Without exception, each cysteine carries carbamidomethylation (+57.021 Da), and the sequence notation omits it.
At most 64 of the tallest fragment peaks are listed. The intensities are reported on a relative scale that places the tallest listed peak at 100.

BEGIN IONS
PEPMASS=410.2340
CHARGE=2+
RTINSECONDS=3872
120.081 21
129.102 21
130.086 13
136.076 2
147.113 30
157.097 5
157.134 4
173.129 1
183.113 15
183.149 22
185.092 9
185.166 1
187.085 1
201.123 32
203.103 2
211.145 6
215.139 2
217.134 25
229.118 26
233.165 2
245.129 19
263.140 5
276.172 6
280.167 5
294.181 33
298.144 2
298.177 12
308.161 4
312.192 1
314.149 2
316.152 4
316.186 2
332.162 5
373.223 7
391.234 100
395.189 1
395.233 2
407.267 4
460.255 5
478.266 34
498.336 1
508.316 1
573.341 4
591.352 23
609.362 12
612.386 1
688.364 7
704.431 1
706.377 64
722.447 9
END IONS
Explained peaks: 120.081 = immonium F; 129.102 = y1-H2O; 130.086 = y1-NH3; 147.113 = y1; 157.097 = int. SP-CO; 185.092 = int. SP; 201.123 = a2; 217.134 = int. PF-CO; 229.118 = b2; 245.129 = int. PF; 276.172 = y2-H2O; 280.167 = int. LSP-H2O; 294.181 = y2; 298.177 = int. LSP; 314.149 = int. SPF-H2O; 316.152 = int. DLS; 332.162 = int. SPF; 373.223 = y3-H2O; 391.234 = y3; 460.255 = y4-H2O; 478.266 = y4; 573.341 = y5-H2O; 591.352 = y5; 688.364 = y6-H2O; 706.377 = y6
Suggested sequence: IDLSPFK
Match confidence: 99%
Also possible: none close
Modified residues: none
Formula: C39H62N8O11
Theoretical neutral mass: 818.4538 Da
Error: -0.4 ppm
Backbone bonds with an ion: 6 of 6
Species: Solanum lycopersicum
Precursor neutral mass: 818.453 Da
Order not fixed by the main ion series: none

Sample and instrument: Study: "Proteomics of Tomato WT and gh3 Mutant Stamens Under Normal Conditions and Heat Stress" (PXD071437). The sample originates from Solanum lycopersicum. Recorded for this sample: strain: Micro-Tom; material: stamens from 10 mm floral buds. Digestion was done with trypsin. The peptides were measured on Q Exactive.